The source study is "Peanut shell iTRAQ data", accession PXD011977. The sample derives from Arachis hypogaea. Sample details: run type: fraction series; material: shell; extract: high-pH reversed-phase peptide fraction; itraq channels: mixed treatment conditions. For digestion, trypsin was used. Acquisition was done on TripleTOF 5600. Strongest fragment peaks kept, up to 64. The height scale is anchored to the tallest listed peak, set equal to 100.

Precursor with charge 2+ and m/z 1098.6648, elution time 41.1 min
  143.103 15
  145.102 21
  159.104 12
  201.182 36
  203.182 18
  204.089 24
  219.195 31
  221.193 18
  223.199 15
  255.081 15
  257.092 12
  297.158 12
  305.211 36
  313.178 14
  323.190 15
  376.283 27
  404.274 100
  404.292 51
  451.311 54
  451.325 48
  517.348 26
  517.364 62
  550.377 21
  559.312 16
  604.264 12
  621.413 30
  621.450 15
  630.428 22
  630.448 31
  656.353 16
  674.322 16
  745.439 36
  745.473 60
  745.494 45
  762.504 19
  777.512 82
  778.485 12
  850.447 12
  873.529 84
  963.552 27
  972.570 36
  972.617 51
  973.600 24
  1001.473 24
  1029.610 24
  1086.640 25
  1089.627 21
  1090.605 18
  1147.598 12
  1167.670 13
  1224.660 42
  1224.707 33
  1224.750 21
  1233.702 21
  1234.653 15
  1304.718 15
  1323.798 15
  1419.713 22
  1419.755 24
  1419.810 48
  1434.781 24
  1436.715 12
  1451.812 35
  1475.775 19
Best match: [iTRAQ8plex]-VILDQVGGFADGVAVK[iTRAQ8plex]
P(correct): 0.99
Modified residues: an iTRAQ 8-plex tag on the N-terminus and an iTRAQ 8-plex tag on K16 | Chemical formula: C86[13C]14H166N24[15N]2O28 | Calculated monoisotopic mass: 2195.2775 Da | Mass error: +17.1 ppm | Intensity explained: 48% | Source protein: Threonine dehydratase (Ahy_A02g005563, A0A445E735) | Residues: 351-366 | Species: Arachis hypogaea | Order taken from the database: G12-V13
Fragment assignments:
  143.103 15 = ?
  145.102 21 = ?
  159.104 12 = ?
  201.182 36 = ?
  203.182 18 = ?
  204.089 24 = ?
  219.195 31 = ?
  221.193 18 = ?
  223.199 15 = ?
  255.081 15 = ?
  257.092 12 = ?
  297.158 12 = ?
  305.211 36 = cleaved tag
  313.178 14 = ?
  323.190 15 = ?
  376.283 27 = a1
  404.274 100 = b1
  404.292 51 = ?
  451.311 54 = y1
  451.325 48 = ?
  517.348 26 = ?
  517.364 62 = b2
  550.377 21 = y2
  559.312 16 = ?
  604.264 12 = ?
  621.413 30 = y3
  621.450 15 = ?
  630.428 22 = ?
  630.448 31 = b3
  656.353 16 = ?
  674.322 16 = ?
  745.439 36 = ?
  745.473 60 = b4
  745.494 45 = ?
  762.504 19 = ?
  777.512 82 = y5
  778.485 12 = ?
  850.447 12 = ?
  873.529 84 = b5
  963.552 27 = ?
  972.570 36 = ?
  972.617 51 = b6
  973.600 24 = ?
  1001.473 24 = ?
  1029.610 24 = b7
  1086.640 25 = b8
  1089.627 21 = parent-18^2+
  1090.605 18 = ?
  1147.598 12 = ?
  1167.670 13 = y9
  1224.660 42 = ?
  1224.707 33 = y10
  1224.750 21 = ?
  1233.702 21 = b9
  1234.653 15 = ?
  1304.718 15 = b10
  1323.798 15 = ?
  1419.713 22 = ?
  1419.755 24 = b11
  1419.810 48 = ?
  1434.781 24 = y12-17
  1436.715 12 = ?
  1451.812 35 = y12
  1475.775 19 = ?